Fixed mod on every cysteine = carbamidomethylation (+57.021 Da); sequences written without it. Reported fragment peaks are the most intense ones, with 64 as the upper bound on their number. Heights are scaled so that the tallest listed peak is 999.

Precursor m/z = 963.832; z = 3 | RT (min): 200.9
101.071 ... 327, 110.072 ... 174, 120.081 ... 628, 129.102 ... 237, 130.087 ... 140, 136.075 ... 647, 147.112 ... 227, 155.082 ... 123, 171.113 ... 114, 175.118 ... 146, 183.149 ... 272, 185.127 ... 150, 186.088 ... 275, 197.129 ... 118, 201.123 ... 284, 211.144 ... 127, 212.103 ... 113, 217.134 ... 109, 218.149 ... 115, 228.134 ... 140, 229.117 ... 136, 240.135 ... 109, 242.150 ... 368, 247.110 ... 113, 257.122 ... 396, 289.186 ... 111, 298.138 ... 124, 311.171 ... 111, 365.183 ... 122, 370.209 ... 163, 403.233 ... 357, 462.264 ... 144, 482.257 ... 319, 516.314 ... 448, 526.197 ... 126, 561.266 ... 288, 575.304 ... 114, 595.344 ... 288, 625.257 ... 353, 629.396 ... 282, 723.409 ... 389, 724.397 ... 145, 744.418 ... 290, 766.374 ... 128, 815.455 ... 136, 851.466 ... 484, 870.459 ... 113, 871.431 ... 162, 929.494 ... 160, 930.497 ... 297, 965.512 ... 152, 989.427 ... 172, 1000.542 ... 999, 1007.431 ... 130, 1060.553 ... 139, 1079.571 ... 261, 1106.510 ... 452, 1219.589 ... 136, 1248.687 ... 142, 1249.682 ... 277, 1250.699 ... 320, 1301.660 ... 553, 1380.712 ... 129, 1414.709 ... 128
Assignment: VAGSYM(+15.99)PPSTVLQQIDSVANADIINAAK
Confidence in the match: 0.99
Mods: oxidation on M6
Chemical formula: C125H205N33O43S
Bond coverage: 17 of 27
Protein: Cytochrome b-c1 complex subunit 2, mitochondrial (UQCRC2, P22695)
Species: Homo sapiens
Observed mass: 2888.474 Da
Stretches of unproven order: V1-A2, S4-M6, P7-T10, Q13-I15, D16-V18
Explained peaks:
101.071 ... 327 "imm. Q", 110.072 ... 174 "?", 120.081 ... 628 "?", 129.102 ... 237 "y1-H2O", 130.087 ... 140 "y1-NH3", 136.075 ... 647 "imm. Y", 147.112 ... 227 "y1", 155.082 ... 123 "?", 171.113 ... 114 "b2", 175.118 ... 146 "?", 183.149 ... 272 "?", 185.127 ... 150 "?", 186.088 ... 275 "int(AN)", 197.129 ... 118 "?", 201.123 ... 284 "y2-NH3", 211.144 ... 127 "?", 212.103 ... 113 "?", 217.134 ... 109 "?", 218.149 ... 115 "y2", 228.134 ... 140 "b3", 229.117 ... 136 "int(ID)", 240.135 ... 109 "?", 242.150 ... 368 "int(LQ)", 247.110 ... 113 "?", 257.122 ... 396 "int(QQ)", 289.186 ... 111 "y3", 298.138 ... 124 "?", 311.171 ... 111 "?", 365.183 ... 122 "?", 370.209 ... 163 "int(LQQ)", 403.233 ... 357 "y4", 462.264 ... 144 "?", 482.257 ... 319 "int(PPSTV)", 516.314 ... 448 "y5", 526.197 ... 126 "?", 561.266 ... 288 "b6-CH4SO", 575.304 ... 114 "?", 595.344 ... 288 "int(PPSTVL)", 625.257 ... 353 "b6", 629.396 ... 282 "y6", 723.409 ... 389 "?", 724.397 ... 145 "?", 744.418 ... 290 "y7", 766.374 ... 128 "?", 815.455 ... 136 "y8", 851.466 ... 484 "?", 870.459 ... 113 "?", 871.431 ... 162 "?", 929.494 ... 160 "y9", 930.497 ... 297 "?", 965.512 ... 152 "?", 989.427 ... 172 "b10-H2O", 1000.542 ... 999 "y10", 1007.431 ... 130 "b10", 1060.553 ... 139 "?", 1079.571 ... 261 "?", 1106.510 ... 452 "b11", 1219.589 ... 136 "b12", 1248.687 ... 142 "?", 1249.682 ... 277 "?", 1250.699 ... 320 "?", 1301.660 ... 553 "y13", 1380.712 ... 129 "?", 1414.709 ... 128 "?"

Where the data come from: The sample is from Homo sapiens. Recorded for this sample: material: breast tumour tissue (FFPE) spiked with super-SILAC mix. Fragmentation: HCD.